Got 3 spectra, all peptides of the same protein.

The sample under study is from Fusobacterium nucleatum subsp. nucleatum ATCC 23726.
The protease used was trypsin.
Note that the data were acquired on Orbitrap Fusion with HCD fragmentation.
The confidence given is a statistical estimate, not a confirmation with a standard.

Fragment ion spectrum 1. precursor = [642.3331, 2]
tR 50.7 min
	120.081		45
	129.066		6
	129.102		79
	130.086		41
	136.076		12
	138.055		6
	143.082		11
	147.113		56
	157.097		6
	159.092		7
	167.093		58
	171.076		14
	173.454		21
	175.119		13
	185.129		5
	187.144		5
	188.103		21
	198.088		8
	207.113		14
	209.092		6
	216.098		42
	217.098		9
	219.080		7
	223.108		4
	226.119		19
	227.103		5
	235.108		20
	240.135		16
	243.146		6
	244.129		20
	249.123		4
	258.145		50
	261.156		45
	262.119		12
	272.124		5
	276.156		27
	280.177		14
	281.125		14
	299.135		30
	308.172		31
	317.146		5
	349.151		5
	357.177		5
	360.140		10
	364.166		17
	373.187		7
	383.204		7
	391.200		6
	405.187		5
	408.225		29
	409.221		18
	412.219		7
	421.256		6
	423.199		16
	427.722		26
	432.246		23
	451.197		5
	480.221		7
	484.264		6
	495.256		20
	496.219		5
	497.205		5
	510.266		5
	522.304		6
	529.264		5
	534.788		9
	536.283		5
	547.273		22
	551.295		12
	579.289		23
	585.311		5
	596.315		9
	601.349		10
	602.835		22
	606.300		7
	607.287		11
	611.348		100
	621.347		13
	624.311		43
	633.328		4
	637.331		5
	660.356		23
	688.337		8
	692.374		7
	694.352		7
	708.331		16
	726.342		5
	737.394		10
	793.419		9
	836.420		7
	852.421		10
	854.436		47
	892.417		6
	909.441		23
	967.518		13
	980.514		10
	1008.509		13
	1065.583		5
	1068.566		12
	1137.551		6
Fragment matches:
y1 +K: 147.113
y2 +E: 276.156
y4 +GV: 432.246
y5 +D: 547.273
y6 +I: 660.356
y7 +H[Carbamidomethyl]: 854.436
y7^2+: 427.722
y8 +I: 967.518
y8^2+: 484.264
y9 +T: 1068.566
y9^2+: 534.788
y10^2+ +T: 585.311
b2 +NT: 216.098
b3 +T: 317.146
b5 +IH[Carbamidomethyl]: 624.311
b6 +I: 737.394
b7 +D: 852.421
b8 +G: 909.441
b9 +V: 1008.509
b10 +E: 1137.551
y1-H2O: 129.102
y1-NH3: 130.086
y2-H2O: 258.145
y5-H2O: 529.264
y7-H2O: 836.420
b2-H2O: 198.088
b3-H2O: 299.135
b4-H2O: 412.219
b5-H2O: 606.300
b5-NH3: 607.287
b8-NH3: 892.417
a2: 188.103
a5: 596.315
a9: 980.514
precursor-H2O^2+: 633.328
internal-DGV: 272.124
internal-TIH[Carbamidomethyl]: 409.221
internal-IH[Carbamidomethyl]I: 421.256
internal-H[Carbamidomethyl]ID: 423.199
internal-H[Carbamidomethyl]IDG: 480.221
internal-TTIH[Carbamidomethyl]: 510.266
internal-TIH[Carbamidomethyl]I: 522.304
internal-IH[Carbamidomethyl]ID: 536.283
Matches:
- NTTIH[Carbamidomethyl]IDGVEK (very likely, 90%)

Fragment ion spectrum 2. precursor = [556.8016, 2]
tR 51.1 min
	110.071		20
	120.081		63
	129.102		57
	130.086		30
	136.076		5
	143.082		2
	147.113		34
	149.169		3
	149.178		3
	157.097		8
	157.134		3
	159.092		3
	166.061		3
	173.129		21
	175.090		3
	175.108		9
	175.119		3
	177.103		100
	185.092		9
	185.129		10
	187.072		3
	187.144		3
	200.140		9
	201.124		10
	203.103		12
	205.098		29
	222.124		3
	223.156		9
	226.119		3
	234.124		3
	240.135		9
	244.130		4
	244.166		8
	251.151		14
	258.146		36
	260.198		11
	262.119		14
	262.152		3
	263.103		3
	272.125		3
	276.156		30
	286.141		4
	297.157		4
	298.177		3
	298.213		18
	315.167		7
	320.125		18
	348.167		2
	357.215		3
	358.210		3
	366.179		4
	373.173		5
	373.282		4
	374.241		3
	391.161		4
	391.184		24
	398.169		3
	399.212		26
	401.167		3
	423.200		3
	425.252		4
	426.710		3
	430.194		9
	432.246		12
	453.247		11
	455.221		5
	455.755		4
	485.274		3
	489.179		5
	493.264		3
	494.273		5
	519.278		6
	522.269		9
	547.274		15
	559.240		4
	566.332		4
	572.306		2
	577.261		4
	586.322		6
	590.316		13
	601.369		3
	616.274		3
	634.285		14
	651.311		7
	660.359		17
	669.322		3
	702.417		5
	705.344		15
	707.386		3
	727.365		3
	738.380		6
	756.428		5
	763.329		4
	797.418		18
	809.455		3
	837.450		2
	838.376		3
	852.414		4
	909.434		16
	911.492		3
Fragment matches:
y1 +K: 147.113
y2 +E: 276.156
y4 +GV: 432.246
y5 +D: 547.274
y6 +I: 660.359
y7 +H: 797.418
y7^2+: 399.212
y8^2+ +I: 455.755
b2 +TT: 203.103
b4 +IH: 453.247
b5 +I: 566.332
b7 +DG: 738.380
b8 +V: 837.450
y1-H2O: 129.102
y1-NH3: 130.086
y2-H2O: 258.146
y3-H2O: 357.215
b2-H2O: 185.092
b3-H2O: 298.177
a2: 175.108
a4: 425.252
a8: 809.455
internal-DGV: 272.125
internal-IDG: 286.141
internal-HID: 366.179
internal-DGVE: 401.167
internal-HIDG: 423.200
imm H: 110.071
Matches:
- TTIHIDGVEK (near certain, 99%)

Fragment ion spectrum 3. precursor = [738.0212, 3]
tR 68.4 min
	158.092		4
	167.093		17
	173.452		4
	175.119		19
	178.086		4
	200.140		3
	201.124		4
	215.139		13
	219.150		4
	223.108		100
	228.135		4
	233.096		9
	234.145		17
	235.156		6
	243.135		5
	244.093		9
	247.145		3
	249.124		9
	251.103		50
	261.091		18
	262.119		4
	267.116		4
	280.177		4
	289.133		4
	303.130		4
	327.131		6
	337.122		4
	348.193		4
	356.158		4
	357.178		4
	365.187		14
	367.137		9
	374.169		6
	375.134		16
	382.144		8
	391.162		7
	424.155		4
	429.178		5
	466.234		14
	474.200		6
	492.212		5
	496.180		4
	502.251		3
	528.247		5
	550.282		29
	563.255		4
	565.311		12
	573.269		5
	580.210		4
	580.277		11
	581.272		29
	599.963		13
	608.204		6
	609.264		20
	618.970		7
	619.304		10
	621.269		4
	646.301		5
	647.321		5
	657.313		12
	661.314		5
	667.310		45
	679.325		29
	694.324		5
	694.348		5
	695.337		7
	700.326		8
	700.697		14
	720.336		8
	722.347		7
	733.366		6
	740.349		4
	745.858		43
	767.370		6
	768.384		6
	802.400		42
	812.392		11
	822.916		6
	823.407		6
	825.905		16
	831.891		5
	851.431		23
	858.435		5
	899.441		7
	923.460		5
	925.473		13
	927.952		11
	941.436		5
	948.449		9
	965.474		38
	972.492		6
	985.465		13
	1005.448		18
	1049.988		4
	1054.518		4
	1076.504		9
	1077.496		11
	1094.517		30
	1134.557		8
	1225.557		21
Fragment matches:
y1 +R: 175.119
y4 +PFM: 550.282
y5 +E: 679.325
y8 +PND: 1005.448
y11^2+ +VER: 695.337
y12^2+ +T: 745.858
y13^2+ +I: 802.400
y14^2+ +H[Carbamidomethyl]: 899.441
y15^2+ +G: 927.952
y15^3+: 618.970
y16^2+ +D: 985.465
y16^3+: 657.313
y17^2+ +E: 1049.988
y17^3+: 700.326
b2 +LE: 243.135
b5 +DGH[Carbamidomethyl]: 609.264
b6 +I: 722.347
b13^2+: 767.370
b14^2+ +E: 831.891
y1-NH3: 158.092
y2-NH3: 289.133
y5-H2O: 661.314
a2: 215.139
a5: 581.272
internal-PND: 327.131
internal-DGH[Carbamidomethyl]: 367.137
internal-EDGH[Carbamidomethyl]: 496.180
y15^3+ isotope: 619.304
Matches:
- LEDGH[Carbamidomethyl]ITVERPNDEPFMR (very likely, 90%)

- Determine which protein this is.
  Large ribosomal subunit protein uL6 (rplF, Q8RIH1).

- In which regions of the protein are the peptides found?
  LEDGHITVERPNDEPFMR (45-62), NTTIHIDGVEK (128-138), TTIHIDGVEK (129-138).

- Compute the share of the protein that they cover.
  Together they cover 29 out of 177 residues (16%).